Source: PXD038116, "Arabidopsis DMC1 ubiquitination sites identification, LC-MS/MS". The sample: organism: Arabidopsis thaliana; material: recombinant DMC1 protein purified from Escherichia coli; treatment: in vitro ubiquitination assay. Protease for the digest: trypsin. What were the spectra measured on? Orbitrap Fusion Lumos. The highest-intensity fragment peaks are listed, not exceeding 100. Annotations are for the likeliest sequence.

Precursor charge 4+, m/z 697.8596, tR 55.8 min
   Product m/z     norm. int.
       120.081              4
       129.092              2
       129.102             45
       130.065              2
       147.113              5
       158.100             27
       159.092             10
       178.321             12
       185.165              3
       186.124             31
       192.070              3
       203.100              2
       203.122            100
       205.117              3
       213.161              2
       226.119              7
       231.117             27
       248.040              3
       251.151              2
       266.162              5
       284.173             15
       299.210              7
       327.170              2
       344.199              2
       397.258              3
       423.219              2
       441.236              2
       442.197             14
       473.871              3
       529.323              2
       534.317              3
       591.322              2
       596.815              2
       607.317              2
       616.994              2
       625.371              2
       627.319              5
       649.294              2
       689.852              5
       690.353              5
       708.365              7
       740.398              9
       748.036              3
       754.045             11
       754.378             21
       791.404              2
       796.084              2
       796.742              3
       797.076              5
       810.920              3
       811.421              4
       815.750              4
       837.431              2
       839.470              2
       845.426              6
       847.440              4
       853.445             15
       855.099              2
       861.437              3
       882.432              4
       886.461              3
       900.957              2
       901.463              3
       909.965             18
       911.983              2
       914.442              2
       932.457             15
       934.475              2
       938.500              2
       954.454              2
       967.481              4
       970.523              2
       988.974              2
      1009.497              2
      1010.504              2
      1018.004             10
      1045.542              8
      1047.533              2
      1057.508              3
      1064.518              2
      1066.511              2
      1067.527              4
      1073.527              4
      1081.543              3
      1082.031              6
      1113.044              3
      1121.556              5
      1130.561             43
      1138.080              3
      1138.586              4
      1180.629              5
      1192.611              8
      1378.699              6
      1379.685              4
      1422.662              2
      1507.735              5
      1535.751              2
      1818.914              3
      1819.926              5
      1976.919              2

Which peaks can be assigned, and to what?
120.081 [F immonium], 129.102 [y(1)-18], 147.113 [y(1)], 159.092 [W immonium], 185.165 [int(VL-28)], 186.124 [int(GK)], 203.122 [a(2)], 213.161 [int(VL)], 226.119 [int(PQ)], 231.117 [b(2)], 251.151 [int(HI)], 266.162 [y(2)-18], 284.173 [y(2)], 299.210 [int(LGK)], 327.170 [int(PQT)], 344.199 [b(3)], 397.258 [y(3)], 423.219 [y(6)(2+)], 441.236 [int(PTLE)], 442.197 [int(PQTD)], 529.323 [b(5)], 534.317 [y(4)], 596.815 [y(9)(2+)], 627.319 [int(PTLEW)], 689.852 [y(10)(2+)], 690.353 [y(10)(2+) iso1], 708.365 [y(5)], 754.045 [y(18)(3+)], 754.378 [y(11)(2+)], 796.742 [y(19)(3+)], 797.076 [y(19)(3+) iso1], 810.920 [y(12)(2+)], 811.421 [y(12)(2+) iso1], 815.750 [y(20)(3+)], 845.426 [y(6)], 853.445 [y(21)(3+)], 861.437 [y(13)(2+)], 886.461 [y(22)(3+)], 900.957 [y(14)-18(2+)], 901.463 [y(14)-17(2+)], 909.965 [y(14)(2+)], 914.442 [y(7)-18], 932.457 [y(7)], 967.481 [y(15)(2+)], 970.523 [b(9)], 1009.497 [y(16)-17(2+)], 1018.004 [y(16)(2+)], 1045.542 [y(8)], 1073.527 [y(17)-17(2+)], 1082.031 [y(17)(2+)], 1121.556 [y(18)-18(2+)], 1130.561 [y(18)(2+)], 1192.611 [y(9)], 1378.699 [y(10)], 1507.735 [y(11)], 1818.914 [y(14)], 1819.926 [y(14) iso1]

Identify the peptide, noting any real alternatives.
MVLGKPQTDPTLEWFLSHC[Propionamide]HIHK - near certain